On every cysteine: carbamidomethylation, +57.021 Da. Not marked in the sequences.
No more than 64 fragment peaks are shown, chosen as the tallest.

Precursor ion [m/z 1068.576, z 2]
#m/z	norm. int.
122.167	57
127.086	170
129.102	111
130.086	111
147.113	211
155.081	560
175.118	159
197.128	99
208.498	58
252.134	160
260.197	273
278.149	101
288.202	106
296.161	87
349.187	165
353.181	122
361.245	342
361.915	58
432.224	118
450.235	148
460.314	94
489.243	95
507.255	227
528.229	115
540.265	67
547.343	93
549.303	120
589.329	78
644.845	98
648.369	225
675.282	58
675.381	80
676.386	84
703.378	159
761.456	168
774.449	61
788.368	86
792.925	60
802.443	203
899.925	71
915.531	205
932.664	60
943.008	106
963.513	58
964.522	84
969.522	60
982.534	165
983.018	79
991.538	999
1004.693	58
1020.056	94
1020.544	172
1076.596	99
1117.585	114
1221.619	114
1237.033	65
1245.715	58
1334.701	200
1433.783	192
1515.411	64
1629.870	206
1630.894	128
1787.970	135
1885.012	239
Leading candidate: PGPPTGPVVISDITEESVTLK [0.99]
Formula: C95H158N22O33; Calculated mass: 2135.1362 Da; Share of listed intensity explained: 72%; Cleavages seen: 16 of 20; From protein: Titin (TTN, Q8WZ42); Species: Homo sapiens
Fragment ions:
- a2, 127.086
- y1-H2O, 129.102
- y1-NH3, 130.086
- y1, 147.113
- b2, 155.081
- internal-PV, 197.128
- b3, 252.134
- y2, 260.197
- internal-PPT-H2O, 278.149
- internal-PPT, 296.161
- b4, 349.187
- internal-GPPT, 353.181
- y3, 361.245
- b5-H2O, 432.224
- b5, 450.235
- y4, 460.314
- b6-H2O, 489.243
- b6, 507.255
- y5, 547.343
- internal-PPTGPV, 549.303
- a8, 675.381
- y6, 676.386
- b8, 703.378
- a9, 774.449
- b9, 802.443
- b10, 915.531
- y18^2, 943.008
- y19-H2O^2, 982.534
- y19-NH3^2, 983.018
- y19^2, 991.538
- y20^2, 1020.056
- b12, 1117.585
- y11, 1221.619
- y12, 1334.701
- y13, 1433.783
- y17, 1787.970
- y18, 1885.012

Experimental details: organism=Homo sapiens. The sample: clinical group: histologically normal; time: adult; material: heart; extract: basic reversed-phase peptide fractionation; method: basic reversed-phase fractionation, LTQ Orbitrap Elite; fraction: 10. Proteolysis: trypsin. Fragmentation = HCD.